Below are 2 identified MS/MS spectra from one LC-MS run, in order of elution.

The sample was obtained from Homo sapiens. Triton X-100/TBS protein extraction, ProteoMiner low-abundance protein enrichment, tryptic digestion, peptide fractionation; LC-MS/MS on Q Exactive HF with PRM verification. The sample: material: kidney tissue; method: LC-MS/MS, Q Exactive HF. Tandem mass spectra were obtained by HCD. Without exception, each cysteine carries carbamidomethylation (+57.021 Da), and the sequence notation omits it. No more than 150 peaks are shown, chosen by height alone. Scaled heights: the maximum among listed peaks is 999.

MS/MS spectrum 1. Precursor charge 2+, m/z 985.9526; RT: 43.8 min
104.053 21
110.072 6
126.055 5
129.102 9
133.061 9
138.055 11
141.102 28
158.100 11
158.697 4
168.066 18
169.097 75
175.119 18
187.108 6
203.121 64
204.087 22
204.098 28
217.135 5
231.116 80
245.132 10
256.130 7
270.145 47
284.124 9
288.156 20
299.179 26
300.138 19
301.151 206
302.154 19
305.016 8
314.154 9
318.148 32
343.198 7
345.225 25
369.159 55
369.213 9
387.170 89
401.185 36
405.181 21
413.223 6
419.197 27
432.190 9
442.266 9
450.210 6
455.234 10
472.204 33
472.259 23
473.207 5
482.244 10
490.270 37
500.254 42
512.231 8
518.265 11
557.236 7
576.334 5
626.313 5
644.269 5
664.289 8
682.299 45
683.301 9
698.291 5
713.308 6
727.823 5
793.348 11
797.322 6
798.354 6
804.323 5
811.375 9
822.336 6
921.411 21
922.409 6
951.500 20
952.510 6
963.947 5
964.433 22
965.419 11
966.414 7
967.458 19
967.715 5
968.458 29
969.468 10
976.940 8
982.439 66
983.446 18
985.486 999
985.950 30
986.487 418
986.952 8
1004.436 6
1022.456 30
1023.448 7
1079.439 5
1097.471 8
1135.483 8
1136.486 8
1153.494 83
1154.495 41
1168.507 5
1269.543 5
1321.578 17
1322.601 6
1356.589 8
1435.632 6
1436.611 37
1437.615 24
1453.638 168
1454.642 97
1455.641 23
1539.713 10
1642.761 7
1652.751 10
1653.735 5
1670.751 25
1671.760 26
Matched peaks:
mz,ion
133.061,y1
204.098,y2
301.151,y3
432.190,y4
798.354,y7
982.439,y9
1097.471,y10
1168.507,y11
1269.543,y12
1356.589,y13
1453.638,y14
231.116,b2
318.148,b3
405.181,b4
518.265,b5
1539.713,b15
1670.751,b16
284.124,y3-17
644.269,y6-17
964.433,y9-18
965.419,y9-17
1435.632,y14-18
1436.611,y14-17
300.138,b3-18
387.170,b4-18
500.254,b5-18
1652.751,b16-18
203.121,a2
490.270,a5
1642.761,a16
976.940,precursor-18^2+
985.950,precursor^2+
141.102,int. PA-28
169.097,int. PA
187.108,int. VS
270.145,int. SSL-18
288.156,int. SSL
401.185,int. TMPA
450.210,int. PSHQ
472.204,int. PSTAD
682.299,int. PSHQTM
104.053,imm(M)
110.072,imm(H)
302.154,y3 13C
473.207,int. PSTAD 13C
683.301,int. PSHQTM 13C
966.414,y9-17 13C
983.446,y9 13C
1437.615,y14-17 13C
1454.642,y14 13C
1455.641,y14 13C2
1671.760,b16 13C
What it could be:
1) MVSSLPSTADPSHQTMPAN (confidence 99%)
Modified residues: none
Precursor mass error: +1.7 ppm
Species: Homo sapiens
Measured neutral mass: 1969.891 Da

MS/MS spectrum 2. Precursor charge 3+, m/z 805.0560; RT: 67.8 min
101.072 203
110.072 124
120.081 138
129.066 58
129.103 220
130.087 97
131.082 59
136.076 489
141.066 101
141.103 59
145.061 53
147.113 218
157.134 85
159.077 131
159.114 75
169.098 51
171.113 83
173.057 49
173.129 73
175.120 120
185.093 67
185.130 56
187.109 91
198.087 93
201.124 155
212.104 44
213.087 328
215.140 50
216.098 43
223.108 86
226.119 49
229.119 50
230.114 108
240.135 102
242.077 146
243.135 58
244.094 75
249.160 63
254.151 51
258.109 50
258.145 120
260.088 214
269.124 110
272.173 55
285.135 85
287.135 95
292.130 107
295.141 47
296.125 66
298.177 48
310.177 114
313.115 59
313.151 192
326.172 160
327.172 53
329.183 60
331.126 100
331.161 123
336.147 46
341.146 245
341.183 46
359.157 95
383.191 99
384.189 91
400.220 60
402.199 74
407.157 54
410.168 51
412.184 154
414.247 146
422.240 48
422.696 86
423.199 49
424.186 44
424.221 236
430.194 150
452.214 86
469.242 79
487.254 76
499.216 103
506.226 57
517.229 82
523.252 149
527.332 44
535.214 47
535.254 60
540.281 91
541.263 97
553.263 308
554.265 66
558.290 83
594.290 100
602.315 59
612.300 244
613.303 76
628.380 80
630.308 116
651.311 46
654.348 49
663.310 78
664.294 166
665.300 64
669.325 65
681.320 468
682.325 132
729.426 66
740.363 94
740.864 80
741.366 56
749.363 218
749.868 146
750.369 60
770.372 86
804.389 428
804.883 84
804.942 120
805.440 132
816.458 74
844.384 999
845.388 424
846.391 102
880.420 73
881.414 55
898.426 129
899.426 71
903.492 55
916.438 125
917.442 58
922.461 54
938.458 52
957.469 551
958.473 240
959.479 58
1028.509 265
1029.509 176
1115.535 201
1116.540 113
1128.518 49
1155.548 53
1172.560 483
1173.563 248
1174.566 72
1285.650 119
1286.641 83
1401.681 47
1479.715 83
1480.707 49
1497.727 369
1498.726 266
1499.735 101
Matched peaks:
mz,ion
147.113,y1
310.177,y2
424.221,y3
553.263,y4
681.320,y5
844.384,y6
422.696,y6^2+
957.469,y7
1028.509,y8
1115.535,y9
1172.560,y10
1285.650,y11
1497.727,y13
749.363,y13^2+
173.057,b2
260.088,b3
359.157,b4
430.194,b5
517.229,b6
630.308,b7
916.438,b10
1128.518,b12
129.103,y1-18
130.087,y1-17
535.254,y4-18
663.310,y5-18
664.294,y5-17
1479.715,y13-18
740.363,y13-18^2+
242.077,b3-18
341.146,b4-18
412.184,b5-18
499.216,b6-18
612.300,b7-18
669.325,b8-18
770.372,b9-18
898.426,b10-18
145.061,a2
331.161,a4
402.199,a5
602.315,a7
131.082,int. AS-28
141.066,int. AS-18
157.134,int. AL-28
159.077,int. AS
159.114,int. SV-28
169.098,int. SV-18
171.113,int. VA
173.129,int. SL-28
185.093,int. PD-28
185.130,int. AL
187.109,int. SV
198.087,int. GSA-18
201.124,int. SL
212.104,int. TQ-18
213.087,int. PD
216.098,int. GSA
226.119,int. QP
229.119,int. DL
230.114,int. TQ
240.135,int. SVA-18
244.094,int. EN
258.109,int. QE
258.145,int. SVA
269.124,int. GTQ-18
287.135,int. GTQ
292.130,int. YQ
326.172,int. PDL
329.183,int. ASLG
383.191,int. PDLG
384.189,int. GTQP
400.220,int. LGTQ
407.157,int. ENY
535.214,int. YQEN
541.263,int. PDLGSA
101.072,imm(Q)
136.076,imm(Y)
327.172,int. PDL 13C
423.199,y6^2+ 13C
554.265,y4 13C
613.303,b7-18 13C
665.300,y5-17 13C
682.325,y5 13C
740.864,y13-18^2+ 13C
741.366,y13-18^2+ 13C2
749.868,y13^2+ 13C
750.369,y13^2+ 13C2
845.388,y6 13C
846.391,y6 13C2
899.426,b10-18 13C
917.442,b10 13C
958.473,y7 13C
959.479,y7 13C2
1029.509,y8 13C
1116.540,y9 13C
1173.563,y10 13C
1174.566,y10 13C2
1480.707,y13-18 13C
1498.726,y13 13C
1499.735,y13 13C2
What it could be:
1) GDSVASLGTQPDLGSALYQENYK (confidence 99%)
Modified residues: none
Precursor mass error: +0.7 ppm
Species: Homo sapiens
Measured neutral mass: 2412.146 Da